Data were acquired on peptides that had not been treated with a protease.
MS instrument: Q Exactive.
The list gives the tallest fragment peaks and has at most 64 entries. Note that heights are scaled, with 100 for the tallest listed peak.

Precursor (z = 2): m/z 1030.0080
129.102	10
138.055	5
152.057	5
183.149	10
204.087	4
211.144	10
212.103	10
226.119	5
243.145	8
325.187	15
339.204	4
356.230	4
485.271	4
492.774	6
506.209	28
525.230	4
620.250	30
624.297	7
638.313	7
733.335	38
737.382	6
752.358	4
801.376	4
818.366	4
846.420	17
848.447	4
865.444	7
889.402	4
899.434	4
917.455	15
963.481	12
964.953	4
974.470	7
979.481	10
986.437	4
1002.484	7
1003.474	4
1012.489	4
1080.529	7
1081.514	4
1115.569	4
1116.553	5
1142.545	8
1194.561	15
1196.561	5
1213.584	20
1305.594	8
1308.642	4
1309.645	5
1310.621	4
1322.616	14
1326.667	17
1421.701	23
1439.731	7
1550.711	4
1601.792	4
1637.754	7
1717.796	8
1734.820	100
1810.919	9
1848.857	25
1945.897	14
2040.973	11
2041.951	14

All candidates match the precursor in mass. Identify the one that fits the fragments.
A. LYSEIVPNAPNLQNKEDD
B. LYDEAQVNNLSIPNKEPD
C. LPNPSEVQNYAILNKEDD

Answer: C, LPNPSEVQNYAILNKEDD.

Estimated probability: 0.99
Peak labels: 506.209 [y4], 620.250 [y5], 733.335 [y6], 846.420 [y7], 917.455 [y8], 1080.529 [y9], 1194.561 [y10], 1322.616 [y11], 1421.701 [y12], 1637.754 [y14], 1734.820 [y15], 1848.857 [y16], 1945.897 [y17], 211.144 [b2], 325.187 [b3], 638.313 [b6], 737.382 [b7], 865.444 [b8], 979.481 [b9], 1142.545 [b10], 1213.584 [b11], 1326.667 [b12], 1810.919 [b16], 963.481 [b17^2+], 899.434 [y8-18], 1305.594 [y11-17], 1717.796 [y15-17], 964.953 [y17-17^2+], 1196.561 [b11-17], 1308.642 [b12-18], 1309.645 [b12-17], 183.149 [a2], 212.103 [int PN], 243.145 [int NK], 356.230 [int LNK], 485.271 [int LNKE], 525.230 [int PNPSE], 624.297 [int PNPSEV]